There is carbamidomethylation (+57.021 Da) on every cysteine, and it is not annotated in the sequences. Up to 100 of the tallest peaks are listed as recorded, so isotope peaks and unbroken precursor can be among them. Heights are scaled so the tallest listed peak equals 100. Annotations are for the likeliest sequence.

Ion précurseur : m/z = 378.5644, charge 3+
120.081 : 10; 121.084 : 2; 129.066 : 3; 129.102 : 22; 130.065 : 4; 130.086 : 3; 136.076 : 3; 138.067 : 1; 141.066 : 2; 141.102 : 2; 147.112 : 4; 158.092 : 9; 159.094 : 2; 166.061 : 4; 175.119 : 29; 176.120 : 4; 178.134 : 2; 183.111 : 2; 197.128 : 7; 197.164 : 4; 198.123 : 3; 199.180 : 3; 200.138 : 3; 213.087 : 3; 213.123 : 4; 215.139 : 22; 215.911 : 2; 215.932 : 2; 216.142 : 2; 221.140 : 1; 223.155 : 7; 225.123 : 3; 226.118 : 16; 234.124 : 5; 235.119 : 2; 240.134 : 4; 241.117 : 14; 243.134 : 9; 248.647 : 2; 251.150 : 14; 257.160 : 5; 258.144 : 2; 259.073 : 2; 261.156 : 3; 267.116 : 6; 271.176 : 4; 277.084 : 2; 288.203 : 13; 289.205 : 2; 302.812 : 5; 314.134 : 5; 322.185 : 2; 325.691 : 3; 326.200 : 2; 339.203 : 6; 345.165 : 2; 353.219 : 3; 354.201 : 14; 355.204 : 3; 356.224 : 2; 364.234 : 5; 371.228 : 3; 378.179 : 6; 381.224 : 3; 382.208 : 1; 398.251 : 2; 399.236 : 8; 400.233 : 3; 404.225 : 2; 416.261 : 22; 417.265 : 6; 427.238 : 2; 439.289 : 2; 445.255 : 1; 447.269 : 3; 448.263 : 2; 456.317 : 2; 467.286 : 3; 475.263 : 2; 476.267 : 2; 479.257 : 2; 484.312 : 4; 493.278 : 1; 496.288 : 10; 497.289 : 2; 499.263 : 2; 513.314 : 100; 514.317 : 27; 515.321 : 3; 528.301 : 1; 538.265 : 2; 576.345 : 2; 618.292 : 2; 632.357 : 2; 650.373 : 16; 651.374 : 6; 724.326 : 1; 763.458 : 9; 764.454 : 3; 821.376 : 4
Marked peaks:
175.12,y1 +R
288.20,y2 +L
416.26,y3 +Q
513.31,y4 +P
257.16,y4^2
650.37,y5 +H
325.69,y5^2
763.46,y6 +L
258.14,b2 +KE
371.23,b3 +I
484.31,b4 +L
158.09,y1-NH3
271.18,y2-NH3
398.25,y3-H2O
399.24,y3-NH3
496.29,y4-NH3
248.65,y4-NH3^2
240.13,b2-H2O
241.12,b2-NH3
353.22,b3-H2O
354.20,b3-NH3
467.29,b4-NH3
456.32,a4
198.12,internal PQ-CO
215.14,internal EI-CO
223.16,internal LH-CO
225.12,internal EI-H2O
226.12,internal PQ
235.12,internal HP
243.13,internal EI
251.15,internal LH
339.20,internal PQL
364.23,internal ILH
493.28,internal EILH
159.09,y1-NH3 13C
216.14,internal EI-CO 13C
289.21,y2 13C
355.20,b3-NH3 13C
417.27,y3 13C
497.29,y4-NH3 13C
514.32,y4 13C
515.32,y4 13C2
651.37,y5 13C
764.45,y6 13C
Leading candidate: KEILHPQLR
Confidence: 99%
Modifications: none | Elemental formula: C51H88N16O13 | Calculated mass: 1132.6717 Da | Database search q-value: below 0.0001 | Taxon: Proteus mirabilis | Measured neutral mass: 1132.671 Da

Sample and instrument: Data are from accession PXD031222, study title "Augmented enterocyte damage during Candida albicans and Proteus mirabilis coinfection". The study covers Candida albicans and Proteus mirabilis HI4320. Sample details: strain: HI4320; medium: KBM cell culture medium; treatment: none (unconditioned medium); time: 5 h. For digestion, trypsin was used. Instrument: Q Exactive HF.